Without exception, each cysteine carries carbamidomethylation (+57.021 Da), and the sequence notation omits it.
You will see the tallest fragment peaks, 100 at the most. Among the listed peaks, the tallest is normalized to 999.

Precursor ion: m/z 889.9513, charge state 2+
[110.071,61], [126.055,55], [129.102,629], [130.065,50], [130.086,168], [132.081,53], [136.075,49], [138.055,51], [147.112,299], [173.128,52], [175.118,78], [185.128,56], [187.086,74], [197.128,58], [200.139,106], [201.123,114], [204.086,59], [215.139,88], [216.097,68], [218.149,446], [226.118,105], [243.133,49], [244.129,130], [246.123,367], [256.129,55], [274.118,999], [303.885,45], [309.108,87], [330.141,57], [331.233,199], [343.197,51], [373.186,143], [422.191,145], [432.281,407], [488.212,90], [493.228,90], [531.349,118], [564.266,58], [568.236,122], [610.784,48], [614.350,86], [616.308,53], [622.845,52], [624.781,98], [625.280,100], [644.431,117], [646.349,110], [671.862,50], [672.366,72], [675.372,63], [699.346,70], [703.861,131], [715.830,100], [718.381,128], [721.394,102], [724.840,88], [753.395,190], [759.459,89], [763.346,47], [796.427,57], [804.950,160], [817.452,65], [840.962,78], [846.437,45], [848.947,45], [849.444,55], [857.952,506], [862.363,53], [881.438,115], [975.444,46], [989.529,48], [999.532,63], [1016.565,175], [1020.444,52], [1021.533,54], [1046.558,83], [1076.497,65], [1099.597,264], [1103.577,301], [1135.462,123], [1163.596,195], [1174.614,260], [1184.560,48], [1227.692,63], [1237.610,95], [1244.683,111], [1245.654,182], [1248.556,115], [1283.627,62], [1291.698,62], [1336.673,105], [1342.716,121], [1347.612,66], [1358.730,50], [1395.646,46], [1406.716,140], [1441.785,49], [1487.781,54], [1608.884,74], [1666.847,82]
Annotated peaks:
147.11: y1
218.15: y2
331.23: y3
432.28: y4
531.35: y5
644.43: y6
759.46: y7
1016.57: y9
1163.60: y10
1291.70: y11
646.35: y11^2
1406.72: y12
703.86: y12^2
753.40: y13^2
846.44: y14^2
274.12: b2
373.19: b3
488.21: b4
616.31: b5
763.35: b6
1020.44: b8
1135.46: b9
568.24: b9^2
1248.56: b10
624.78: b10^2
1347.61: b11
724.84: b12^2
129.10: y1-18
130.09: y1-17
200.14: y2-18
201.12: y2-17
999.53: y9-17
1099.60: y10-64
1227.69: y11-64
614.35: y11-64^2
1342.72: y12-64
671.86: y12-64^2
1441.79: y13-64
1487.78: y13-18
721.39: y13-64^2
699.35: b6-64
1184.56: b10-64
1283.63: b11-64
715.83: b12-18^2
246.12: a2
857.95: parent-64^2
881.44: parent-17^2
185.13: int(LA)
197.13: int(TL-18)
215.14: int(TL)
244.13: int(DK)
343.20: int(VDK)
625.28: b10^2 isotope
672.37: y12-64^2 isotope
Peptide call: SWVDKM(ox)QEDLVTLAK (99%)
Monoisotopic mass: 1777.8920 Da | Mass error: -2.2 ppm | Intensity explained: 69% | Bonds covered: 13 of 14 | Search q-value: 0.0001 | From protein: Voltage-dependent calcium channel subunit alpha-2/delta-1 (CACNA2D1, P54289) | Protein's organism: Homo sapiens | Observed mass: 1777.888 Da | Order taken from the database: Q7-E8

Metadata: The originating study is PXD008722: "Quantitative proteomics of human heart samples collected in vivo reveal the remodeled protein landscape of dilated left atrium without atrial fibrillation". The sample under study is from Homo sapiens. Recorded for this sample: material: right atrium biopsy; clinical group: mitral valve regurgitation; fraction: 3. Digestion protease: trypsin. The instrument was Q Exactive, and the fragmentation method was HCD.